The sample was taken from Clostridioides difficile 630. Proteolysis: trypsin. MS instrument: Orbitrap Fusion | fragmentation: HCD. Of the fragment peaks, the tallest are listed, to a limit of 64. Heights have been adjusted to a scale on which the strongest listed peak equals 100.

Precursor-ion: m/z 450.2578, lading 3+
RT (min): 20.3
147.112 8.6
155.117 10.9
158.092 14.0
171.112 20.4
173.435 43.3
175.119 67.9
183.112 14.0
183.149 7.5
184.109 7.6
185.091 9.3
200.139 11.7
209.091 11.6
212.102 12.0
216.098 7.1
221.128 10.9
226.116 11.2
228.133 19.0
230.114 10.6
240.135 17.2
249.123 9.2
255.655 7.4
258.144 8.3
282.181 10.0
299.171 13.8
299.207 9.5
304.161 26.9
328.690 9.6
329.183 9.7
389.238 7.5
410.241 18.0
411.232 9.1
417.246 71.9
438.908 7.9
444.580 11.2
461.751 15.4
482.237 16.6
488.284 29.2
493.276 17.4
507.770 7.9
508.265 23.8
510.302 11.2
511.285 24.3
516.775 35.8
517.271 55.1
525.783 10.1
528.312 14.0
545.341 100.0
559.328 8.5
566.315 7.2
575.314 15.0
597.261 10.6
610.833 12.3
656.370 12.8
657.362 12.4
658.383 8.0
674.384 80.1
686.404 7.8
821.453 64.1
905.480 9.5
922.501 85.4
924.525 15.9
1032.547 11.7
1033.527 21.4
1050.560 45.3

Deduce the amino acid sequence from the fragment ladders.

Precursor at m/z 450.2578 and 3+, hence neutral mass 1347.752 Da.

Beginning at water plus a proton (19.018), read the y ions from the C-terminus:
y1 175.119: +156.101 = R
y2 304.161: +129.042 = E
y3 417.246: +113.085 = L/I
y4 545.341: +128.095 = K
y5 674.384: +129.043 = E
y6 821.453: +147.069 = F
y7 922.501: +101.048 = T
y8 1050.560: +128.059 = Q
What is left from the last y ion to MH+: 298.20 = an unassigned stretch

The b-ion series, read from the N-terminus, with a start of 1.007 (one proton):
b2 200.139: +199.132 = tentatively A + K, order unknown
b3 299.207: +99.068 = V
b5 528.312: +229.105 = tentatively Q + T, order unknown

Result: <199.132>VQTFEKLER, incomplete where a mass is shown. Read L as L or I.

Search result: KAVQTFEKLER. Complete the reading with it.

KA accounts for the 199.132 gap (calc. 199.132).
The whole peptide comes to 1347.751 Da, against 1347.752 measured.

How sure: 99%
Peak assignments: 158.092 (y1-NH3), 171.112 (int. AV), 175.119 (y1), 183.112 (b2-NH3), 200.139 (b2), 212.102 (int. QT-H2O), 221.128 (int. TF-CO), 228.133 (int. VQ), 230.114 (int. QT), 240.135 (int. EK-H2O), 249.123 (int. TF), 255.655 (b5-H2O++), 258.144 (int. EK), 282.181 (b3-NH3), 299.171 (int. AVQ), 299.207 (b3), 304.161 (y2), 328.690 (y5-H2O++), 329.183 (int. VQT), 410.241 (b4-NH3), 411.232 (y6++), 417.246 (y3), 444.580 (precursor-NH3+++), 461.751 (y7++), 510.302 (b5-H2O), 511.285 (b5-NH3), 516.775 (y8-H2O++), 517.271 (y8-NH3++), 525.783 (y8++), 528.312 (b5), 545.341 (y4), 566.315 (y9-H2O++), 575.314 (y9++), 610.833 (y10++), 656.370 (y5-H2O), 657.362 (b6-H2O), 674.384 (y5), 821.453 (y6), 905.480 (y7-NH3), 922.501 (y7), 1032.547 (y8-H2O), 1033.527 (y8-NH3), 1050.560 (y8)